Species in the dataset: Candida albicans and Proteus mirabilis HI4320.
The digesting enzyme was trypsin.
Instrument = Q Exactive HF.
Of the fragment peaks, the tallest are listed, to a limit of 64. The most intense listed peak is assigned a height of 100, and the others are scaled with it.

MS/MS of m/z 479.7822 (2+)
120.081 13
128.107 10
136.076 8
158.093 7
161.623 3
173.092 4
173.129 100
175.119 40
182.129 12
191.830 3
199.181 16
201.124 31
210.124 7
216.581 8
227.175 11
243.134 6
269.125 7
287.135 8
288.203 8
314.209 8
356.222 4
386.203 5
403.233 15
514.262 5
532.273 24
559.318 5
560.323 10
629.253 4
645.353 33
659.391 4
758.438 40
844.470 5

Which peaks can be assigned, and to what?
175.119 is y1 +R | 403.233 is y3 +VE | 532.273 is y4 +E | 645.353 is y5 +L | 758.438 is y6 +L | 201.124 is b2 +SI | 314.209 is b3 +L | 158.093 is y1-NH3 | 287.135 is y2-NH3 | 386.203 is y3-NH3 | 514.262 is y4-H2O | 173.129 is a2 | 199.181 is int IL-CO | 227.175 is int IL | 243.134 is int LE

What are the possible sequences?
SILLEVER - near certain

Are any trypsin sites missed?
None were missed.

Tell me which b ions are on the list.
b2 and b3.